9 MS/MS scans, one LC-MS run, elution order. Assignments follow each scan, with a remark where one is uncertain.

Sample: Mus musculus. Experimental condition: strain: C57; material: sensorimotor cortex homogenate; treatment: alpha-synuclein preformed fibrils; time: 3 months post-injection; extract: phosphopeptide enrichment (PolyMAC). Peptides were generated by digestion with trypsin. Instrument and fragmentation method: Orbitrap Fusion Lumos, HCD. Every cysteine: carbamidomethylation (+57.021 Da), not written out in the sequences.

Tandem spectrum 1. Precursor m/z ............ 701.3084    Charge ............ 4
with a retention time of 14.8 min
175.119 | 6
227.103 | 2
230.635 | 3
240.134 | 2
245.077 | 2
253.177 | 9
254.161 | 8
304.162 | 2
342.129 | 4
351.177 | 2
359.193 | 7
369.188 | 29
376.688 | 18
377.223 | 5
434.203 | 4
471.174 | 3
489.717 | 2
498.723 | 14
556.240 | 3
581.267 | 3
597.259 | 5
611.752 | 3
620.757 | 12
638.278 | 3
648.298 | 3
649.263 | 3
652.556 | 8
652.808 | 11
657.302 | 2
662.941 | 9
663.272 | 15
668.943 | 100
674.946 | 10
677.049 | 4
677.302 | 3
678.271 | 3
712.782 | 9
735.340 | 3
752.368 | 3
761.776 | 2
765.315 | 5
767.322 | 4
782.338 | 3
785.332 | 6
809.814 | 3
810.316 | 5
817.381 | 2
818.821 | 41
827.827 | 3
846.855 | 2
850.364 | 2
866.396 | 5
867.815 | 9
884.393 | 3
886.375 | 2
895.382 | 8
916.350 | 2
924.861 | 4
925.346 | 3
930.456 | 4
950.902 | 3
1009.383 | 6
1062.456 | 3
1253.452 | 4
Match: EGKPEDEVEPEDEEKSDEDEKPDK
Estimated confidence: 0.90
Calculated mass: 2801.1887 Da | Precursor mass error: +5.6 ppm | Cleavages seen: 7 of 23 | Species: Mus musculus | Precursor neutral mass: 2801.204 Da
Peak identities:
mz,ion
359.193,y(3)
597.259,y(15) 3+
611.752,b(11)-NH3 2+
638.278,b(6)-H2O
767.322,b(7)-H2O
782.338,y(13) 2+
785.332,b(7)
846.855,y(14) 2+
866.396,b(8)-H2O
884.393,b(8)
886.375,y(15)-H2O 2+
895.382,y(15) 2+
950.902,y(16)-H2O 2+
1062.456,y(9)

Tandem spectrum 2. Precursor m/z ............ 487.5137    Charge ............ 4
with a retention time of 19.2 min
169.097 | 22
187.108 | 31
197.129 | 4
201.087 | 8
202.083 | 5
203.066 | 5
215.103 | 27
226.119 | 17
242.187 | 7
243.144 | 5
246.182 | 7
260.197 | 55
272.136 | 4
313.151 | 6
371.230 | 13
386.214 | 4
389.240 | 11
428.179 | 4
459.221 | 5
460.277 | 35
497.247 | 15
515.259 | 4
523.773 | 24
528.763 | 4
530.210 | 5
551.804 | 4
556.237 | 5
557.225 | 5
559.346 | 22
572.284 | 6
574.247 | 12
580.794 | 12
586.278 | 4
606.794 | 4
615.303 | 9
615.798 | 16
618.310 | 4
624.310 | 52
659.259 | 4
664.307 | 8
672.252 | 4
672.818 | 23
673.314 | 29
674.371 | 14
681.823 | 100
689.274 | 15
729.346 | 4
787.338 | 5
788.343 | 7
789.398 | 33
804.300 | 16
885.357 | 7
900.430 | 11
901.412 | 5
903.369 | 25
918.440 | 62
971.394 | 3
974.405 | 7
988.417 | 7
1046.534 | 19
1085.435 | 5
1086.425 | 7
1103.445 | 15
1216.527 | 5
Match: DRPQPPSKPVVQQEDVK
Estimated confidence: 0.90
Calculated mass: 1946.0221 Da | Precursor mass error: +1.8 ppm | Cleavages seen: 5 of 16 | Species: Mus musculus | Precursor neutral mass: 1946.026 Da
Peak identities:
mz,ion
246.182,y(2)
272.136,b(2)
497.247,b(4)
551.804,b(10) 2+
618.310,y(5)
729.346,y(6)-NH3
Likely interfering peptide: VDSNKEDDVAELK (3+), giving b(2) 215.103, y(2) 260.197, y(3) 389.240, y(4) 460.277, y(5) 559.346, b(6) 673.314, y(6) 674.371, b(7) 788.343, y(7) 789.398, b(8) 903.369, y(8) 918.440, y(9) 1046.534

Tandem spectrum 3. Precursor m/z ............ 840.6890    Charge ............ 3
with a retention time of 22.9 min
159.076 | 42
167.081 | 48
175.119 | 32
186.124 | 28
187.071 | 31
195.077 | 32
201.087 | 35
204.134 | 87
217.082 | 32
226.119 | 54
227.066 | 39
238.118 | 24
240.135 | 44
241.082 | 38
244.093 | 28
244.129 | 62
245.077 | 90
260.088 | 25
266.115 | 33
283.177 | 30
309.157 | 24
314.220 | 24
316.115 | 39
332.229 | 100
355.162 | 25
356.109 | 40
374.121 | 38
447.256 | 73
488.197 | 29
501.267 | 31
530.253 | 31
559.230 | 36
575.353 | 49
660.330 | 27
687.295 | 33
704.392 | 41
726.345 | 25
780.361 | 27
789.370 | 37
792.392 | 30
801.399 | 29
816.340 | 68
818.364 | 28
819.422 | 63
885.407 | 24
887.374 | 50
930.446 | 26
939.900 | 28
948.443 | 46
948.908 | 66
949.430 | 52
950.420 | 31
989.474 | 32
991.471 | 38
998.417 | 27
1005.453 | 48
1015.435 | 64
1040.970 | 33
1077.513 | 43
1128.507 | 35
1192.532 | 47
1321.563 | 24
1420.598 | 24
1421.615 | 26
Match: GLFGGS[Phospho]GQTFDREELFGEAS[Phospho]AGK
Estimated confidence: 0.45
Runners-up: GLFGGSGQT[Phospho]FDREELFGEAS[Phospho]AGK (0.10); another sequence or form (0.45)
Precursor neutral mass: 2519.045 Da
Peak identities under the best match:
mz,ion
186.124,y(2)-H2O
204.134,y(2)
687.295,y(12) 2+
818.364,y(14) 2+
939.900,b(17) 2+

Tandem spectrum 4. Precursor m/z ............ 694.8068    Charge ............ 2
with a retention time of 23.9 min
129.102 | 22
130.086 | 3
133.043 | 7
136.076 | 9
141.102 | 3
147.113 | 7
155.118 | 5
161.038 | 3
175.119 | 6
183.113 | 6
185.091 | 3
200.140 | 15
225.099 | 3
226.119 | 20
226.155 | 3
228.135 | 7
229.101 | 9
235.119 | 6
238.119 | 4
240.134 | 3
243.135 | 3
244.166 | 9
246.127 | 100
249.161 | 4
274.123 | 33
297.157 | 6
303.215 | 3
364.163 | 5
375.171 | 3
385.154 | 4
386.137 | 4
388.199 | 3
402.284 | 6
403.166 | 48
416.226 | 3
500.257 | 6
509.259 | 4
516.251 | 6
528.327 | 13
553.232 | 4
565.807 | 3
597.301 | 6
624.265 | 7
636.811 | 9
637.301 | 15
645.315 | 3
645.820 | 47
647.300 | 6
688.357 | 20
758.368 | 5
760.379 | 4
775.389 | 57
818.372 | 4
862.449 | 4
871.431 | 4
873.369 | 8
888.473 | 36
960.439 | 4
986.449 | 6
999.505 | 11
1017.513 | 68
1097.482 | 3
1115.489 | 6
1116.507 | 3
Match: CIELSCGS[Phospho]VRK
Estimated confidence: 0.99
Calculated mass: 1387.5989 Da | Precursor mass error: +0.1 ppm | Cleavages seen: 6 of 10 | Species: Mus musculus | Precursor neutral mass: 1387.599 Da
Peak identities:
mz,ion
129.102,y(1)-H2O
130.086,y(1)-NH3
133.043,a(1)
147.113,y(1)
243.135,internal-IE
246.127,a(2)
274.123,b(2)
303.215,y(2)
375.171,a(3)
385.154,b(3)-H2O
388.199,y(7)-H3PO4 2+
402.284,y(3)
403.166,b(3)
509.259,y(9)-H3PO4 2+
516.251,b(4)
528.327,y(5)-H3PO4
565.807,y(10)-H3PO4 2+
645.820,prec-H3PO4 2+
688.357,y(6)-H3PO4
775.389,y(7)-H3PO4
873.369,y(7)
888.473,y(8)-H3PO4
986.449,y(8)
1017.513,y(9)-H3PO4
1097.482,y(9)-H2O
1115.489,y(9)

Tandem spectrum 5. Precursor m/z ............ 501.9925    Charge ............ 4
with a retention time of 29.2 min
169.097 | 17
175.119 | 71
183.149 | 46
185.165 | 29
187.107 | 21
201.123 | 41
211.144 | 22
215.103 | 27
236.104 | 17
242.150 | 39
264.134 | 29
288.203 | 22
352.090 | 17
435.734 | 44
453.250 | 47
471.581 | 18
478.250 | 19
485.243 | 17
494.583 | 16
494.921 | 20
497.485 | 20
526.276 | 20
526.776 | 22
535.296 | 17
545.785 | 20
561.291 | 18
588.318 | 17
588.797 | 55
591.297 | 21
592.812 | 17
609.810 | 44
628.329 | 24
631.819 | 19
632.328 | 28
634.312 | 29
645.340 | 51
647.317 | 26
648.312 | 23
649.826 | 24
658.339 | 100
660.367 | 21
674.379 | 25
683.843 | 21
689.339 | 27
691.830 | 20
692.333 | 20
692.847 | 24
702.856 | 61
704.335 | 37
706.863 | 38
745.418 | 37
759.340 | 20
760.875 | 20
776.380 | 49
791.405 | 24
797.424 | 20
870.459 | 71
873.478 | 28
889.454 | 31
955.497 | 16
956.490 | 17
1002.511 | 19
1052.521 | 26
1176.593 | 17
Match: IQPSS[Phospho]PPPNHPSNHLFR
Estimated confidence: 0.75
Runners-up: IQPS[Phospho]SPPPNHPSNHLFR (0.15)
Species: Mus musculus | Precursor neutral mass: 2003.941 Da
Peak identities under the best match:
mz,ion
175.119,y(1)
242.150,b(2)
352.090,internal-PSS[Phospho]
435.734,y(7) 2+
471.581,y(12) 3+
497.485,prec-H2O 4+
609.810,y(10) 2+
649.826,y(11)-NH3 2+
658.339,y(11) 2+
706.863,y(12) 2+
870.459,y(7)

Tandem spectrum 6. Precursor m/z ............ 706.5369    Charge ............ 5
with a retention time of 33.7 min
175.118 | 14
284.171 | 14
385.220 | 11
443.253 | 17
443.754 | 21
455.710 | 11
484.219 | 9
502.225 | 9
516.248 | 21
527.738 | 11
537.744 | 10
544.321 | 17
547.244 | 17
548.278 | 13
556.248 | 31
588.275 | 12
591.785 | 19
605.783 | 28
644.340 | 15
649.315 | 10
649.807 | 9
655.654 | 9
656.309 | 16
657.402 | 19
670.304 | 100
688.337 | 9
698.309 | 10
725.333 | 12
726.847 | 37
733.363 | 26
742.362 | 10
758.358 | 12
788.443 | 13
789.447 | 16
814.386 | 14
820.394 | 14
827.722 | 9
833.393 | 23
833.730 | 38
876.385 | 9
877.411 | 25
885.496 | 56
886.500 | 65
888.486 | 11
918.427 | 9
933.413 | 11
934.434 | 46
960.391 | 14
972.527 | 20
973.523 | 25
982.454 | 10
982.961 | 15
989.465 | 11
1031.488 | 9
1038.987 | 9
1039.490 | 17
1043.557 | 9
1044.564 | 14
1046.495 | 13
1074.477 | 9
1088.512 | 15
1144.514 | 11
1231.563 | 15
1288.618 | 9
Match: SRNETHGQGSGVEILENRPYTDGPGGSGQYTHK
Estimated confidence: 0.99
Calculated mass: 3527.6414 Da | Precursor mass error: +1.9 ppm | Cleavages seen: 21 of 32 | Species: Mus musculus | Precursor neutral mass: 3527.648 Da
Peak identities:
mz,ion
284.171,y(2)
385.220,y(3)
455.710,b(8) 2+
484.219,b(9) 2+
516.248,y(10) 2+
527.738,b(10) 2+
547.244,b(11)-H2O 2+
548.278,y(4)
556.248,b(11) 2+
588.275,b(5)
605.783,b(12) 2+
655.654,b(18) 3+
670.304,b(13) 2+
725.333,b(6)
726.847,b(14) 2+
733.363,y(6)
742.362,b(20) 3+
814.386,b(22) 3+
820.394,y(7)
833.393,b(23) 3+
833.730,b(23) 3+ isotope
877.411,y(8)
934.434,y(9)
982.454,y(18) 2+
982.961,y(18) 2+ isotope
1031.488,y(10)
1038.987,y(19) 2+
1039.490,y(19) 2+ isotope
1088.512,y(11)

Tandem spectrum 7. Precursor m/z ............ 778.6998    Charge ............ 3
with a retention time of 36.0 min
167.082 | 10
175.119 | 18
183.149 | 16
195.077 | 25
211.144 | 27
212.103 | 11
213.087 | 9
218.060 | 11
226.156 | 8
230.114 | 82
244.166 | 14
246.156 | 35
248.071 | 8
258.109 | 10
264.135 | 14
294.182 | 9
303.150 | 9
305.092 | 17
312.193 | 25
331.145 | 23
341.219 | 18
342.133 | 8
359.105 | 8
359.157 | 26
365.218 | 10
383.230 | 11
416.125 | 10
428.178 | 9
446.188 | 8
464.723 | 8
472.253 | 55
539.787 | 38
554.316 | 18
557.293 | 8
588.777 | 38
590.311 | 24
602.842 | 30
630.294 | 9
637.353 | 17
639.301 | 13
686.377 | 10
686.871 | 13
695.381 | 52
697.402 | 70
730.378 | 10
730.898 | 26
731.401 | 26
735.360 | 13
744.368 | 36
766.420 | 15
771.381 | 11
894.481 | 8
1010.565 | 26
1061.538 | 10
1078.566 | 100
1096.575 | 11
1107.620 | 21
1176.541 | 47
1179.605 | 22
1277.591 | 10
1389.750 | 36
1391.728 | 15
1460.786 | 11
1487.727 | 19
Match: TQESCGIAPLTPSQS[Phospho]PKPEAR
Estimated confidence: 0.99
Calculated mass: 2333.0723 Da | Precursor mass error: +2.3 ppm | Cleavages seen: 10 of 20 | Species: Mus musculus | Precursor neutral mass: 2333.078 Da
Peak identities:
mz,ion
175.119,y(1)
183.149,internal-PL-CO
211.144,internal-PL
212.103,b(2)-H2O
213.087,b(2)-NH3
218.060,internal-CG
226.156,internal-PK
230.114,b(2)
246.156,y(2)
248.071,internal-SC
258.109,internal-QE
294.182,internal-PLT-H2O
305.092,internal-SCG
312.193,internal-PLT
331.145,internal-CGI
342.133,b(3)-NH3
359.157,b(3)
383.230,internal-APLT
428.178,b(4)-H2O
446.188,b(4)
472.253,y(4)
539.787,y(10)-H3PO4 2+
588.777,y(10) 2+
590.311,y(11)-H3PO4 2+
630.294,y(11)-H2O 2+
639.301,y(11) 2+
695.381,y(13)-H3PO4 2+
697.402,y(6)
730.898,y(14)-H3PO4 2+
731.401,y(14)-H3PO4 2+ isotope
735.360,y(13)-H2O 2+
744.368,y(13) 2+
766.420,y(7)-H3PO4
771.381,y(14)-NH3 2+
894.481,y(8)-H3PO4
1078.566,y(10)-H3PO4
1176.541,y(10)
1179.605,y(11)-H3PO4
1277.591,y(11)
1389.750,y(13)-H3PO4
1460.786,y(14)-H3PO4
1487.727,y(13)

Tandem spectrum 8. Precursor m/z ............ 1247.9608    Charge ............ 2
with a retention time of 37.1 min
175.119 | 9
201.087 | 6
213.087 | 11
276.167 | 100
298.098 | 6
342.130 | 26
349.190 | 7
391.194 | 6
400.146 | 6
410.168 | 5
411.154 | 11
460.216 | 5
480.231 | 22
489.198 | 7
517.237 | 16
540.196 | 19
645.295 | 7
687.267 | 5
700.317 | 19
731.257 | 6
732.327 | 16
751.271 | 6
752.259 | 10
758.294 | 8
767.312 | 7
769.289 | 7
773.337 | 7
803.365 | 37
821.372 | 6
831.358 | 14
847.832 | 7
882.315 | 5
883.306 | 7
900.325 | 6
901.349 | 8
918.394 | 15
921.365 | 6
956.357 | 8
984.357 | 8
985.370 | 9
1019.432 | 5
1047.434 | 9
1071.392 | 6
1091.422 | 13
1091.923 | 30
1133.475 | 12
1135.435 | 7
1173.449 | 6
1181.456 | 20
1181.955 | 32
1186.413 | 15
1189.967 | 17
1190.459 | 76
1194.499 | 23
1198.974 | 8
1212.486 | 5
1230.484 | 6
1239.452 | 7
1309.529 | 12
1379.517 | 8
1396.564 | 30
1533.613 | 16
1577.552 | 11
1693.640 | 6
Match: QSPDEFCHSDFEDASQGS[Phospho]DTR
Estimated confidence: 0.99
Calculated mass: 2493.9016 Da | Precursor mass error: +2.2 ppm | Cleavages seen: 4 of 20 | Species: Mus musculus | Precursor neutral mass: 2493.907 Da
Peak identities:
mz,ion
175.119,y(1)
213.087,internal-PD
276.167,y(2)
298.098,internal-CH
342.130,internal-PDE
391.194,y(3)
410.168,b(4)-H2O
411.154,b(4)-NH3
460.216,y(4)-H3PO4
489.198,internal-PDEF
517.237,y(5)-H3PO4
540.196,b(5)-NH3
645.295,y(6)-H3PO4
687.267,b(6)-NH3
732.327,y(7)-H3PO4
767.312,y(14)-H3PO4 2+
803.365,y(8)-H3PO4
901.349,y(8)
918.394,y(9)-H3PO4
984.357,b(8)-NH3
985.370,y(17)-H3PO4 2+
1047.434,y(10)-H3PO4
1071.392,b(9)-NH3
1091.422,y(19)-H3PO4 2+
1091.923,y(19)-H3PO4 2+ isotope
1186.413,b(10)-NH3
1194.499,y(11)-H3PO4
1198.974,prec-H3PO4 2+
1239.452,prec-NH3 2+
1309.529,y(12)-H3PO4
1396.564,y(13)-H3PO4
1533.613,y(14)-H3PO4
1577.552,b(13)-NH3
1693.640,y(15)-H3PO4

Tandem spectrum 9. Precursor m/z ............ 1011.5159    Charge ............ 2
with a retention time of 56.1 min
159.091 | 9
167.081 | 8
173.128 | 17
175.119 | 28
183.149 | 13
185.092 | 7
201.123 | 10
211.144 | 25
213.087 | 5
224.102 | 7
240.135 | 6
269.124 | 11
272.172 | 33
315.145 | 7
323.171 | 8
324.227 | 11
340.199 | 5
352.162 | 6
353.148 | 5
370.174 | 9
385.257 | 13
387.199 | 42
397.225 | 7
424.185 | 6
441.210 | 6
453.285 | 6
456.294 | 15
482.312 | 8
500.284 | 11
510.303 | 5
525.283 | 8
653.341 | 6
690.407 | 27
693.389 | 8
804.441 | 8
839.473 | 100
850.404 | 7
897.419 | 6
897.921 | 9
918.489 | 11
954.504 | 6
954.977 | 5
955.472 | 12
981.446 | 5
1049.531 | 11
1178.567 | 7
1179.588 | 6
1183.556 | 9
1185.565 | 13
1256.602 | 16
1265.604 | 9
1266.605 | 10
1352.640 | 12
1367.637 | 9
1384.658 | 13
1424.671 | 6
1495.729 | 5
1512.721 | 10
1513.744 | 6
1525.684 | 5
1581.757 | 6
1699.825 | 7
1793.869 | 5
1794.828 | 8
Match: LPLWQQACADPNKIPDR
Estimated confidence: 0.99
Calculated mass: 2021.0153 Da | Precursor mass error: +1.0 ppm | Cleavages seen: 12 of 16 | Species: Mus musculus | Precursor neutral mass: 2021.017 Da
Peak identities:
mz,ion
159.091,W immonium
175.119,y(1)
183.149,a(2)
185.092,internal-DP-CO
211.144,b(2)
213.087,internal-DP
315.145,internal-WQ
324.227,b(3)
340.199,internal-PNK
370.174,y(3)-NH3
387.199,y(3)
397.225,internal-PLW
453.285,internal-PNKI
482.312,a(4)
500.284,y(4)
510.303,b(4)
525.283,internal-PLWQ
653.341,internal-PLWQQ
839.473,y(7)
954.504,y(8)
954.977,y(16) 2+
1183.556,b(10)
1185.565,y(10)
1256.602,y(11)
1367.637,y(12)-NH3
1384.658,y(12)
1512.721,y(13)
1793.869,y(15)-H2O